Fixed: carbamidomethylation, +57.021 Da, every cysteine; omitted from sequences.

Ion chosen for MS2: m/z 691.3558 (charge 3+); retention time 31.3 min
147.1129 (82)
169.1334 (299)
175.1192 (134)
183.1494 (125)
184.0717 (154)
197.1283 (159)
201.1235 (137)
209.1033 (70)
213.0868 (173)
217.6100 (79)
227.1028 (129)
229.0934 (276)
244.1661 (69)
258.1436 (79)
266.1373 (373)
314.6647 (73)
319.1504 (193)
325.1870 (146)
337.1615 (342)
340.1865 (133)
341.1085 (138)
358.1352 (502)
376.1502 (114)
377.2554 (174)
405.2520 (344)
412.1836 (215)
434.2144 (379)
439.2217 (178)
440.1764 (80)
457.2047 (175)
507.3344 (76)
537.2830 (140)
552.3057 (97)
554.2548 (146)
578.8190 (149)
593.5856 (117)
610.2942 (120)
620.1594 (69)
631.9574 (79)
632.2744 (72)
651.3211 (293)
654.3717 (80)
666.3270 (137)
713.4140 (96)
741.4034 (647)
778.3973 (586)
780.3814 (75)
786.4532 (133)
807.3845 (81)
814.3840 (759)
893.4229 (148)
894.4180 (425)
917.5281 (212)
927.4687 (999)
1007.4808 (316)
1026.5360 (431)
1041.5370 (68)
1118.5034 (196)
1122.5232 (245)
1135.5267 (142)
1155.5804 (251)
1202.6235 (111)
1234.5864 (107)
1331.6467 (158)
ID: HAQPPPIPVQNDPELYEK, 99%
Modified residues: none
Theoretical neutral mass: 2071.0375 Da
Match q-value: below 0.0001
From protein: SR-related and CTD-associated factor 8 (SCAF8, Q9UPN6)
Position in protein: 1222-1239
Organism: Homo sapiens
Measured neutral mass: 2071.046 Da
Order not fixed by the main ion series: H1-A2, Q10-N11, P13-E14, Y16-E17
What each peak is: y1 147.1129 | y3 439.2217 | y4 552.3057 | y6 778.3973 | y7 893.4229 | y9 1135.5267 | y10 1234.5864 | y11 1331.6467 | y11++ 666.3270 | b2 209.1033 | b3 337.1615 | b4 434.2144 | b4++ 217.6100 | b5++ 266.1373 | b6++ 314.6647 | b7 741.4034 | y2-H2O 258.1436 | y9-NH3 1118.5034 | b3-H2O 319.1504 | a7 713.4140 | internal-PVQ 325.1870 | internal-PEL 340.1865 | internal-QND 358.1352 | internal-PPPI 405.2520 | internal-VQND 457.2047 | internal-PVQND 554.2548

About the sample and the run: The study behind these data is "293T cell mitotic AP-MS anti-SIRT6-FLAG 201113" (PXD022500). The sample was obtained from Homo sapiens. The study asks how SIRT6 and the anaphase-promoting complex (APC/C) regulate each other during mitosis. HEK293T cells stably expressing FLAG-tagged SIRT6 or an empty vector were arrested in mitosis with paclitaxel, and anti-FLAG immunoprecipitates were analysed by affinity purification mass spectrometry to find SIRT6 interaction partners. Paclitaxel-arrested 293T cells lysed, anti-FLAG immunoprecipitation, SDS-PAGE, in-gel tryptic digestion; nano-LC C18 120 min gradient, Q Exactive HF-X DDA, ion trap CID MS/MS; Sequest HT/Proteome Discoverer and SAINT scoring. Conditions of this sample: strain: HEK293T; material: cells; treatment: paclitaxel (mitotic arrest); time: mitosis; medium: DMEM with 10% fetal bovine serum; extract: anti-FLAG immunoprecipitation, in-gel digest. The sample was digested using trypsin. Ion dissociation was performed by HCD.